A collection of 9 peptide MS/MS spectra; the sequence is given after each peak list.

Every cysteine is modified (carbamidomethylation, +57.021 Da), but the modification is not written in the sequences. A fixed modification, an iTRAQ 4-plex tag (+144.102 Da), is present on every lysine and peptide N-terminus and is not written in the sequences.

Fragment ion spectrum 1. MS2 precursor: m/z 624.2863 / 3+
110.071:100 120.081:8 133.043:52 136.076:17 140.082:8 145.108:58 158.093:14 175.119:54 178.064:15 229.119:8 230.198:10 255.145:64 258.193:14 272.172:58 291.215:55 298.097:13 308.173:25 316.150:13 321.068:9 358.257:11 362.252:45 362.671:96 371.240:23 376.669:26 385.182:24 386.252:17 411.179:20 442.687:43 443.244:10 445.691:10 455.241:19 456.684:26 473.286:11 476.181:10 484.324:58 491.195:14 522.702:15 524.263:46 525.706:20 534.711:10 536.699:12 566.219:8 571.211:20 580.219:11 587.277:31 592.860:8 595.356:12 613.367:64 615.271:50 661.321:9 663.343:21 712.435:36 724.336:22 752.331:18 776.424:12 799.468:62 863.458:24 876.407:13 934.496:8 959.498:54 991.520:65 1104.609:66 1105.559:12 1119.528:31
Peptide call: YFCHCCSVEIVPR
Confidence: 99%
Chemical formula: C78[13C]3H123N22[15N]O22S3
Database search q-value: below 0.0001
Precursor neutral mass: 1869.837 Da
Interpreted peaks: 175.119 y1 +R, 272.172 y2 +P, 371.240 y3 +V, 484.324 y4 +I, 613.367 y5 +E, 712.435 y6 +V, 799.468 y7 +S, 959.498 y8 +C, 1119.528 y9 +C, 308.173 b1 +Y, 455.241 b2 +F, 615.271 b3 +C, 752.331 b4 +H, 376.669 b4(2+), 456.684 b5(2+) +C, 536.699 b6(2+) +C, 580.219 b7(2+) +S, 158.093 y1-NH3, 255.145 y2-NH3, 595.356 y5-H2O, 571.211 b7-H2O(2+), 587.277 a3, 724.336 a4, 229.119 internal-VE, 298.097 internal-CH, 316.150 internal-SVE, 321.068 internal-CC, 476.181 internal-CSVE, 110.071 imm H, 120.081 imm F, 133.043 imm C(cam), 136.076 imm Y, 145.108 whole tag

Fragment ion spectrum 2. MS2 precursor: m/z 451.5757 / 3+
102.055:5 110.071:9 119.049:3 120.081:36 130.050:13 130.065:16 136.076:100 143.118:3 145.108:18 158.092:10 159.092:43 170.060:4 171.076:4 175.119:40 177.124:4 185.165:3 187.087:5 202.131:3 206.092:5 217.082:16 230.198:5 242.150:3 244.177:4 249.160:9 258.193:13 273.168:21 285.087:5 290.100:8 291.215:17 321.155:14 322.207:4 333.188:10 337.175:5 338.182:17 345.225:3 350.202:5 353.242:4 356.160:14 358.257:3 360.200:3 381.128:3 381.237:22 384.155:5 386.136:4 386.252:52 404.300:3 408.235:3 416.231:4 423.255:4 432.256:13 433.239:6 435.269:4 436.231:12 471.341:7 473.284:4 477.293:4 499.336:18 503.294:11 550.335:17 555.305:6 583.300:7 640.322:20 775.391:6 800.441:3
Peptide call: QYFGYVLYR
Confidence: 99%
Chemical formula: C64[13C]3H93N14[15N]O15
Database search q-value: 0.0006
Precursor neutral mass: 1351.705 Da
Interpreted peaks: 175.119 y1 +R, 338.182 y2 +Y, 550.335 y4 +VL, 273.168 b1 +Q, 436.231 b2 +Y, 583.300 b3 +F, 640.322 b4 +G, 158.092 y1-NH3, 321.155 y2-NH3, 408.235 a2, 555.305 a3, 120.081 imm F, 136.076 imm Y, 145.108 whole tag

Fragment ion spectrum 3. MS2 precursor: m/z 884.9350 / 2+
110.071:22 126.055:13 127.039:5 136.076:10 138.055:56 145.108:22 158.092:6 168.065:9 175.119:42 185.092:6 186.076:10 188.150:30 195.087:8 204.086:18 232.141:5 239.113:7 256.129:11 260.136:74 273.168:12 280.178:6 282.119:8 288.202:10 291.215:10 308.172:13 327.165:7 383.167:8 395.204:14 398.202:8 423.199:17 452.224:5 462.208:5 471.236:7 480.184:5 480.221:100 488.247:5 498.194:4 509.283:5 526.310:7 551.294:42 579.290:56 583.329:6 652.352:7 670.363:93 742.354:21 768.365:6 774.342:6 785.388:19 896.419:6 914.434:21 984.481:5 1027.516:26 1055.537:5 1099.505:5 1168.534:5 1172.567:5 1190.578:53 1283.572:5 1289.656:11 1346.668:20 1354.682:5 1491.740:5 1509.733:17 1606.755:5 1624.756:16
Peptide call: DYGVYLEDSGHTLR
Confidence: 99%
Chemical formula: C75[13C]3H117N20[15N]O26
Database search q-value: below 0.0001
Precursor neutral mass: 1767.855 Da
Interpreted peaks: 175.119 y1 +R, 288.202 y2 +L, 526.310 y4 +HT, 583.329 y5 +G, 670.363 y6 +S, 785.388 y7 +D, 914.434 y8 +E, 1027.516 y9 +L, 1190.578 y10 +Y, 1289.656 y11 +V, 1346.668 y12 +G, 1509.733 y13 +Y, 260.136 b1 +D, 423.199 b2 +Y, 480.221 b3 +G, 579.290 b4 +V, 742.354 b5 +Y, 984.481 b7 +LE, 1099.505 b8 +D, 158.092 y1-NH3, 509.283 y4-NH3, 652.352 y6-H2O, 768.365 y7-NH3, 896.419 y8-H2O, 1172.567 y10-H2O, 462.208 b3-H2O, 1168.534 b9-H2O, 232.141 a1, 395.204 a2, 452.224 a3, 551.294 a4, 195.087 internal-GH, 239.113 internal-HT, 282.119 internal-SGH, 383.167 internal-SGHT, 110.071 imm H, 136.076 imm Y, 145.108 whole tag

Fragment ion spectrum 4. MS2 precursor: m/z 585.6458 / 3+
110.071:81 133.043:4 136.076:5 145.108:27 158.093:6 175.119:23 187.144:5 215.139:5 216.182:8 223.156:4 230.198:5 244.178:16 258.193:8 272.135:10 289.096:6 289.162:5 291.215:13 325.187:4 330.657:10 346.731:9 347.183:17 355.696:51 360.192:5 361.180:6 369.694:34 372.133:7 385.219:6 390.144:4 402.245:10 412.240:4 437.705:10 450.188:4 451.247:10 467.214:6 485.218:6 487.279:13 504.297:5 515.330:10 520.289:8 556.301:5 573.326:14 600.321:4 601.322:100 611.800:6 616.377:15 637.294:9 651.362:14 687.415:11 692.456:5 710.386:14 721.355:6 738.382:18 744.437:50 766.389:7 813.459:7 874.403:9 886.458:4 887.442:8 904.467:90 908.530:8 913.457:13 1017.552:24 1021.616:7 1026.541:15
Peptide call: VWGNHLCGATLLNR
Confidence: 99%
Chemical formula: C74[13C]3H123N24[15N]O20S
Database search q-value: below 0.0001
Precursor neutral mass: 1753.916 Da
Interpreted peaks: 175.119 y1 +R, 289.162 y2 +N, 402.245 y3 +L, 515.330 y4 +L, 616.377 y5 +T, 687.415 y6 +A, 744.437 y7 +G, 904.467 y8 +C, 1017.552 y9 +L, 244.178 b1 +V, 487.279 b3 +WG, 601.322 b4 +N, 738.382 b5 +H, 369.694 b5(2+), 158.093 y1-NH3, 272.135 y2-NH3, 385.219 y3-NH3, 886.458 y8-H2O, 887.442 y8-NH3, 721.355 b5-NH3, 361.180 b5-NH3(2+), 611.800 b10-H2O(2+), 216.182 a1, 573.326 a4, 710.386 a5, 187.144 internal-TL-CO, 215.139 internal-TL, 289.096 internal-CGA, 390.144 internal-CGAT, 110.071 imm H, 133.043 imm C(cam), 145.108 whole tag

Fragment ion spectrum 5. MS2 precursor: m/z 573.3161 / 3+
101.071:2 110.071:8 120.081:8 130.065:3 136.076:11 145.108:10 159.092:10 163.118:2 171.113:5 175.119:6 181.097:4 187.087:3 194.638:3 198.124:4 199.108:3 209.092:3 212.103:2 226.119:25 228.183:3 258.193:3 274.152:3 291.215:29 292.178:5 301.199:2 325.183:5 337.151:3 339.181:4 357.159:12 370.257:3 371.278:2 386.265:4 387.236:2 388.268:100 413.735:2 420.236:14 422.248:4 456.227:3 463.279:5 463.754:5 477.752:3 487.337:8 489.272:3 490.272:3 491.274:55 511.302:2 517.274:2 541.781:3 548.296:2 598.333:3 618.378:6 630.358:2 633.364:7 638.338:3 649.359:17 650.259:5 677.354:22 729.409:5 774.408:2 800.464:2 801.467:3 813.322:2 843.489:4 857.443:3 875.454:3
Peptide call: FQAWPTPQMVPK
Confidence: 99%
Chemical formula: C76[13C]6H124N18[15N]2O18S
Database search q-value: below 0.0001
Precursor neutral mass: 1716.926 Da
Interpreted peaks: 291.215 y1 +K, 388.268 y2 +P, 194.638 y2(2+), 487.337 y3 +V, 618.378 y4 +M, 843.489 y6 +PQ, 422.248 y6(2+), 292.178 b1 +F, 420.236 b2 +Q, 491.274 b3 +A, 677.354 b4 +W, 774.408 b5 +P, 875.454 b6 +T, 370.257 y2-H2O, 729.409 y5-NH3, 413.735 y6-NH3(2+), 857.443 b6-H2O, 463.279 a3, 649.359 a4, 171.113 internal-PT-CO, 181.097 internal-PT-H2O, 198.124 internal-PQ-CO, 199.108 internal-PT, 226.119 internal-PQ, 357.159 internal-PQM, 456.227 internal-AWPT, 101.071 imm Q, 120.081 imm F, 159.092 imm W, 145.108 whole tag

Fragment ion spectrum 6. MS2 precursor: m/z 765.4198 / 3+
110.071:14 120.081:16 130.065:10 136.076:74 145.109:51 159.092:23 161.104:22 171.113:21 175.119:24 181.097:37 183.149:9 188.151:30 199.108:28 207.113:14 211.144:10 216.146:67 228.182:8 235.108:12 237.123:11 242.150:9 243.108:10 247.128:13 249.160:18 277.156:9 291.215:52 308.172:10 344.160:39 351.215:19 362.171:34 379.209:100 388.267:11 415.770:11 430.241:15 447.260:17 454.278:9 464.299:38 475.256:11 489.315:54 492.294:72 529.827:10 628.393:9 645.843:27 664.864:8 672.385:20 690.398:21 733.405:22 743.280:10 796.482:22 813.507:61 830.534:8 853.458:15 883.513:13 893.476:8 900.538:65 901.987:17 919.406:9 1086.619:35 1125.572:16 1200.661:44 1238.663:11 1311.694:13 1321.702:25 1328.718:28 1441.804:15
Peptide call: AYLPTYLQNWSPARPTK
Confidence: 99%
Chemical formula: C102[13C]6H164N26[15N]2O27
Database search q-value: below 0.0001
Precursor neutral mass: 2293.238 Da
Interpreted peaks: 291.215 y1 +K, 489.315 y3 +PT, 813.507 y6 +PAR, 900.538 y7 +S, 1086.619 y8 +W, 1200.661 y9 +N, 1328.718 y10 +Q, 664.864 y10(2+), 1441.804 y11 +L, 901.987 y14(2+) +PTY, 216.146 b1 +A, 379.209 b2 +Y, 492.294 b3 +L, 690.398 b5 +PT, 853.458 b6 +Y, 628.393 y4-NH3, 796.482 y6-NH3, 883.513 y7-NH3, 1311.694 y10-NH3, 893.476 y14-NH3(2+), 672.385 b5-H2O, 188.151 a1, 351.215 a2, 464.299 a3, 171.113 internal-PT-CO, 181.097 internal-PT-H2O, 183.149 internal-LP-CO, 199.108 internal-PT, 211.144 internal-LP, 242.150 internal-LQ, 243.108 internal-QN, 249.160 internal-YL-CO, 277.156 internal-YL, 344.160 internal-PTY-H2O, 362.171 internal-PTY, 475.256 internal-YLPT, 136.076 imm Y, 159.092 imm W, 145.109 whole tag

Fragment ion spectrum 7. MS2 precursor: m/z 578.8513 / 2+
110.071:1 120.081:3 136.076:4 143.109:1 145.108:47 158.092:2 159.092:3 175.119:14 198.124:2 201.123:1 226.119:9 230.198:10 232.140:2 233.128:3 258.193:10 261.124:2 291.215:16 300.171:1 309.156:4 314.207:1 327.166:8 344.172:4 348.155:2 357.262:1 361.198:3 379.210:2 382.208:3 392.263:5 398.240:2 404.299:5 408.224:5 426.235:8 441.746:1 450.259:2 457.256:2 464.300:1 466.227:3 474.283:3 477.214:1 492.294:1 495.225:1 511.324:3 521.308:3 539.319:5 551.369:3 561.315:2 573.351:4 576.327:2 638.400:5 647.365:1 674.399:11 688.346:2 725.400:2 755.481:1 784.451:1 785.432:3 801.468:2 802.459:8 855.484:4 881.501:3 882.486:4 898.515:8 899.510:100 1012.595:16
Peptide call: IPQTVLWR
Confidence: 99%
Chemical formula: C52[13C]3H89N14[15N]O12
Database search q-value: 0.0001
Precursor neutral mass: 1155.688 Da
Interpreted peaks: 175.119 y1 +R, 361.198 y2 +W, 474.283 y3 +L, 573.351 y4 +V, 674.399 y5 +T, 802.459 y6 +Q, 899.510 y7 +P, 450.259 y7(2+), 258.193 b1 +I, 158.092 y1-NH3, 344.172 y2-NH3, 457.256 y3-NH3, 784.451 y6-H2O, 785.432 y6-NH3, 881.501 y7-H2O, 882.486 y7-NH3, 441.746 y7-NH3(2+), 230.198 a1, 198.124 internal-PQ-CO, 201.123 internal-TV, 226.119 internal-PQ, 300.171 internal-LW, 309.156 internal-PQT-H2O, 314.207 internal-TVL, 327.166 internal-PQT, 426.235 internal-PQTV, 539.319 internal-PQTVL, 725.400 internal-PQTVLW, 159.092 imm W, 145.108 whole tag

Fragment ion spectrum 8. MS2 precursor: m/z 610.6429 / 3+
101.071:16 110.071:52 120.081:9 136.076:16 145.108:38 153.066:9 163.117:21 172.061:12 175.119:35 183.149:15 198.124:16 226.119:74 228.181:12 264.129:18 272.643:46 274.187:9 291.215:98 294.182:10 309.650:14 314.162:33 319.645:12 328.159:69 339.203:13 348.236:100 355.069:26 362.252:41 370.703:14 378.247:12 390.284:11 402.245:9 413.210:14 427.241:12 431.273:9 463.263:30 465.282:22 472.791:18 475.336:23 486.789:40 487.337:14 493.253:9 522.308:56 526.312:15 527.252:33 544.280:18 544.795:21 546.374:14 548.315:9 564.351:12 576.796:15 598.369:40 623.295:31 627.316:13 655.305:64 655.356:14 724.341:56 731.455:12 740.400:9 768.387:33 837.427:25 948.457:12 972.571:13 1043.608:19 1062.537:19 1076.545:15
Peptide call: MHNQIPQITCDGK
Confidence: 99%
Chemical formula: C71[13C]6H128N22[15N]2O23S2
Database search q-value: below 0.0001
Precursor neutral mass: 1828.907 Da
Interpreted peaks: 291.215 y1 +K, 348.236 y2 +G, 463.263 y3 +D, 623.295 y4 +C, 724.341 y5 +T, 837.427 y6 +I, 1062.537 y8 +PQ, 413.210 b2 +MH, 527.252 b3 +N, 264.129 b3(2+), 655.305 b4 +Q, 328.159 b4(2+), 768.387 b5 +I, 274.187 y1-NH3, 948.457 y7-NH3, 319.645 b4-NH3(2+), 544.795 b8-H2O(2+), 627.316 a4, 740.400 a5, 198.124 internal-PQ-CO, 226.119 internal-PQ, 339.203 internal-QIP, 493.253 internal-HNQI, 101.071 imm Q, 110.071 imm H, 145.108 whole tag

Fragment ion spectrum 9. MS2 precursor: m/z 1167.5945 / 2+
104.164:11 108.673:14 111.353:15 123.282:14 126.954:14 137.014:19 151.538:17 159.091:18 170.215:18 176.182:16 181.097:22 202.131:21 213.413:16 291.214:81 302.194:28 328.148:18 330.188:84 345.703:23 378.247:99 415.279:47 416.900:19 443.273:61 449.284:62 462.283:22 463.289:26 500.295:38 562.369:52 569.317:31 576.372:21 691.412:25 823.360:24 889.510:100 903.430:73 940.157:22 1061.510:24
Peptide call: GQLGSSNDWQLDPTELASK
Confidence: 99%
Chemical formula: C95[13C]6H160N26[15N]2O35
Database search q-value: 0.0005
Precursor neutral mass: 2333.174 Da
Interpreted peaks: 291.214 y1 +K, 378.247 y2 +S, 449.284 y3 +A, 562.369 y4 +L, 691.412 y5 +E, 889.510 y7 +PT, 202.131 b1 +G, 330.188 b2 +Q, 443.273 b3 +L, 500.295 b4 +G, 903.430 b8, 569.317 b5-H2O, 302.194 a2, 415.279 a3, 328.148 internal-PTE, 159.091 imm W

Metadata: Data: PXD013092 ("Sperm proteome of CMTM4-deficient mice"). The sample comes from Mus musculus. The sample: material: sperm; itraq mix: Cmtm4 knockout and wild type. The digest was prepared with trypsin. The instrument in this experiment was Q Exactive.